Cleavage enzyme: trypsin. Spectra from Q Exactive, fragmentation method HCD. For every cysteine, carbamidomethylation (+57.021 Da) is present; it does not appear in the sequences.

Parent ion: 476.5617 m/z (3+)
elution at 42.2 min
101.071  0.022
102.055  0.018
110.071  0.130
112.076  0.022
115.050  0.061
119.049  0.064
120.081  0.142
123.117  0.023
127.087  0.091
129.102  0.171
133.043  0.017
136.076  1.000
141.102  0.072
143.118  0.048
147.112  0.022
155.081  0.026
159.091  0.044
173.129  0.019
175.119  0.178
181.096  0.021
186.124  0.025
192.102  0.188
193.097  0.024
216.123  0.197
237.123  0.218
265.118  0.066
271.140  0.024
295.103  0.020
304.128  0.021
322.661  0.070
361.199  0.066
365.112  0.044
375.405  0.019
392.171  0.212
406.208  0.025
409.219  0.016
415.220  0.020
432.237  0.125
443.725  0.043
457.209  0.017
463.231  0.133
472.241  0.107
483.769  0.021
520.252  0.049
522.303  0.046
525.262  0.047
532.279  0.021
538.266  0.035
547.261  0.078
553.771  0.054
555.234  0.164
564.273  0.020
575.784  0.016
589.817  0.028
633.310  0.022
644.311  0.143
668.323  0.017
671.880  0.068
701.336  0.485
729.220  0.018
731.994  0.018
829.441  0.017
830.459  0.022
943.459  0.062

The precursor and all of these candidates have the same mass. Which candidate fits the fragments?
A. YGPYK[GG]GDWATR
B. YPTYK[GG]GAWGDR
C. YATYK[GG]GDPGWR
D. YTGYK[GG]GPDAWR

D
Series b and y, matched ions: 1 for A, 1 for B, 3 for C and 10 for D.

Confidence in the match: 99%
Labelled peaks:
  127.09 internal GP-CO
  136.08 Y immonium
  155.08 internal GP
  159.09 W immonium
  175.12 y1
  237.12 a2
  265.12 b2
  304.13 b3-H2O
  322.66 y5++
  361.20 y2
  406.21 internal YK[GG]
  432.24 y3
  463.23 y7-H2O++
  472.24 y7++
  520.25 internal GYK[GG]G
  547.26 y4
  553.77 y8++
  564.27 internal TGYK[GG]
  644.31 y5
  701.34 y6